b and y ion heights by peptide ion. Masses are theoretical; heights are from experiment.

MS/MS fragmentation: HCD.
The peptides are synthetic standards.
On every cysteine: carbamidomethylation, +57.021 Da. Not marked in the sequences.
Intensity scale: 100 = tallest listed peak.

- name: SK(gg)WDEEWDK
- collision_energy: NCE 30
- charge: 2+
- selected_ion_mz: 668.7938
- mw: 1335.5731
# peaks
147.11 -> 14 (y1);
262.14 -> 14 (y2);
330.18 -> 20 (b2);
448.22 -> 17 (y3);
516.26 -> 9 (b3);
577.26 -> 10 (y4);
625.28 -> 10 (y8(2+));
631.28 -> 4 (b4);
706.30 -> 16 (y5);
821.33 -> 33 (y6);
1007.41 -> 100 (y7)

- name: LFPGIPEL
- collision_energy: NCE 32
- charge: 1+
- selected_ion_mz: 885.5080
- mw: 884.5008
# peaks
261.16 -> 6 (b2);
358.20 -> 100 (y3);
415.23 -> 16 (b4);
471.28 -> 4 (y4);
528.32 -> 8 (b5);
625.36 -> 26 (y6);
772.42 -> 1 (y7)

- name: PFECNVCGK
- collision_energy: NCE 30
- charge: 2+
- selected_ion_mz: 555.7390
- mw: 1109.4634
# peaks
147.11 -> 6 (y1);
204.13 -> 21 (y2);
245.13 -> 41 (b2);
364.16 -> 42 (y3);
374.17 -> 14 (b3);
463.23 -> 10 (y4);
507.21 -> 6 (y8(2+));
534.20 -> 7 (b4);
577.28 -> 12 (y5);
648.24 -> 7 (b5);
737.31 -> 42 (y6);
747.31 -> 8 (b6);
866.35 -> 100 (y7);
907.34 -> 3 (b7);
1013.42 -> 76 (y8)

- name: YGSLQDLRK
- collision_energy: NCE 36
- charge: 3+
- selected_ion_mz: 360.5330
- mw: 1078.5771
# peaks
147.11 -> 10 (y1);
208.65 -> 6 (y3(2+));
221.09 -> 13 (b2);
303.21 -> 14 (y2);
308.12 -> 8 (b3);
330.20 -> 3 (y5(2+));
386.74 -> 5 (y6(2+));
416.30 -> 100 (y3);
430.25 -> 2 (y7(2+));
531.32 -> 43 (y4);
659.38 -> 52 (y5);
772.47 -> 9 (y6)

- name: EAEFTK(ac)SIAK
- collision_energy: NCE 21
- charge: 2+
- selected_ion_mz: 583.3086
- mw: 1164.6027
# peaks
147.11 -> 19 (y1);
201.09 -> 20 (b2);
218.15 -> 24 (y2);
330.13 -> 20 (b3);
331.23 -> 6 (y3);
345.21 -> 3 (y6(2+));
418.27 -> 38 (y4);
418.75 -> 38 (y7(2+));
477.20 -> 4 (b4);
483.27 -> 19 (y8(2+));
518.79 -> 6 (y9(2+));
578.25 -> 5 (b5);
588.37 -> 62 (y5);
689.42 -> 100 (y6);
748.35 -> 1 (b6);
836.49 -> 68 (y7);
965.53 -> 34 (y8);
1019.50 -> 2 (b9)

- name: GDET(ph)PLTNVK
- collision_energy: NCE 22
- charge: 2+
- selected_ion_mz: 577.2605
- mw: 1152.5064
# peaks
147.11 -> 20 (y1);
173.06 -> 13 (b2);
246.18 -> 8 (y2);
302.10 -> 13 (b3);
360.22 -> 18 (y3);
461.27 -> 36 (y4);
483.11 -> 16 (b4);
491.24 -> 25 (y8(2+));
574.36 -> 6 (y5);
671.41 -> 100 (y6);
852.42 -> 19 (y7);
1007.41 -> 6 (b9)

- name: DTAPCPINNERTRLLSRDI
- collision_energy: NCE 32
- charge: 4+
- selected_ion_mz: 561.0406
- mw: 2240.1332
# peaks
132.10 -> 3 (y1);
217.08 -> 16 (b2);
490.26 -> 2 (y4);
496.27 -> 1 (y12(3+));
533.97 -> 1 (y13(3+));
565.34 -> 2 (y9(2+));
566.32 -> 65 (y14(3+));
619.66 -> 27 (y15(3+));
652.01 -> 100 (y16(3+));
675.69 -> 22 (y17(3+));
848.98 -> 6 (y14(2+))

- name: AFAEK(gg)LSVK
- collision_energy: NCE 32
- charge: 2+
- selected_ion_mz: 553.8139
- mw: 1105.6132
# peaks
147.11 -> 14 (y1);
219.11 -> 40 (b2);
246.18 -> 5 (y2);
290.15 -> 9 (b3);
333.21 -> 14 (y3);
419.19 -> 1 (b4);
444.76 -> 14 (y7(2+));
446.30 -> 15 (y4);
518.30 -> 13 (y8(2+));
661.33 -> 2 (b5);
688.44 -> 23 (y5);
817.48 -> 33 (y6);
861.45 -> 1 (b7);
888.51 -> 100 (y7);
960.51 -> 1 (b8);
1035.58 -> 3 (y8)

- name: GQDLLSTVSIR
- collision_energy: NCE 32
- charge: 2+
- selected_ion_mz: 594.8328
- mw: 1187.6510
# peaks
175.12 -> 8 (y1);
186.09 -> 28 (b2);
288.20 -> 3 (y2);
301.11 -> 56 (b3);
375.24 -> 13 (y3);
414.20 -> 14 (b4);
474.30 -> 9 (y4);
527.28 -> 4 (b5);
575.35 -> 20 (y5);
662.38 -> 100 (y6);
775.47 -> 71 (y7);
888.55 -> 20 (y8);
1003.58 -> 45 (y9)

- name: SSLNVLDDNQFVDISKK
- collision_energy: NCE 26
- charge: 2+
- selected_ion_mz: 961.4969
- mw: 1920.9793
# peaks
362.24 -> 60 (y3);
402.20 -> 60 (b4);
475.32 -> 40 (y4);
501.27 -> 80 (b5);
590.35 -> 60 (y5);
614.35 -> 20 (b6);
817.92 -> 40 (y14(2+));
836.49 -> 20 (y7);
874.46 -> 40 (y15(2+));
1078.59 -> 40 (y9);
1193.62 -> 40 (y10);
1308.64 -> 100 (y11);
1421.73 -> 100 (y12)

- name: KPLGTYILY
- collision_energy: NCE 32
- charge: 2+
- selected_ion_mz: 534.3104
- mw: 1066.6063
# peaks
182.08 -> 65 (y1);
226.15 -> 3 (b2);
249.16 -> 2 (b5(2+));
295.17 -> 24 (y2);
339.24 -> 5 (b3);
387.23 -> 2 (b7(2+));
396.26 -> 1 (b4);
497.31 -> 5 (b5);
660.37 -> 49 (b6);
773.46 -> 100 (b7);
886.54 -> 36 (b8)

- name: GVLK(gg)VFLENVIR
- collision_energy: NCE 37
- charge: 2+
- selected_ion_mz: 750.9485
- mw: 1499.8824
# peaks
157.10 -> 6 (b2);
175.12 -> 13 (y1);
270.18 -> 5 (b3);
288.20 -> 5 (y2);
387.27 -> 3 (y3);
501.31 -> 16 (y4);
512.32 -> 7 (b4);
611.39 -> 4 (b5);
616.36 -> 3 (y9(2+));
630.36 -> 18 (y5);
672.90 -> 2 (y10(2+));
743.44 -> 27 (y6);
890.51 -> 100 (y7);
989.58 -> 97 (y8);
1231.72 -> 20 (y9);
1344.80 -> 5 (y10)

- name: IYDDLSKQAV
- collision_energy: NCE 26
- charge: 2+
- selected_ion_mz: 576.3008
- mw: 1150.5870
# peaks
118.09 -> 20 (y1);
189.12 -> 33 (y2);
277.15 -> 47 (b2);
392.18 -> 12 (b3);
445.28 -> 7 (y4);
482.24 -> 7 (b8(2+));
507.21 -> 16 (b4);
517.76 -> 8 (b9(2+));
532.31 -> 28 (y5);
645.39 -> 13 (y6);
760.42 -> 22 (y7);
835.42 -> 13 (b7);
875.45 -> 100 (y8);
963.48 -> 30 (b8);
1034.52 -> 20 (b9);
1038.51 -> 24 (y9)